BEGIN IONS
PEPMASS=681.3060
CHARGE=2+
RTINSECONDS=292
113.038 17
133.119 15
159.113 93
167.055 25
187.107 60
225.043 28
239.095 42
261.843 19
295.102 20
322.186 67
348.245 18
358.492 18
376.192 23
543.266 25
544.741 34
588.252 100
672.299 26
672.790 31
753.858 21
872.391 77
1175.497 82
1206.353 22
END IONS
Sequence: SVSSEGGSSHASNR
Estimated probability: 0.90
Alternatives: none found
Formula: C51H84N20O24
Theoretical neutral mass: 1360.5967 Da
Explained intensity: 61%
Source protein: EF-hand domain-containing protein (AXG93_4363s1070, A0A176W2J9)
Residues: 93-106
Organism: Marchantia polymorpha
Neutral mass: 1360.597 Da
Residues the ladder does not order: S1-V2, S4-E5, G6-A11, S12-R14
Ion assignments:
mz,ion
376.192,y3+
872.391,y9+
544.741,y11++
1175.497,y12+
588.252,y12++
187.107,b2+
159.113,a2+
672.299,precursor-H2O++
672.790,precursor-NH3++

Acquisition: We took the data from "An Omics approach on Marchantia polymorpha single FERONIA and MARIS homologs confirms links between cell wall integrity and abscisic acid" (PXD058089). organism=Marchantia polymorpha. The sample: run type: fraction series; material: thallus with rhizoids; pooled conditions: Tak-1, Tak-2, Mpfer-1, Mpmri-1; extract: strong cation exchange fractionation; fraction: SCX fraction 7. Digestion: trypsin. Measured on Q Exactive Plus (HCD).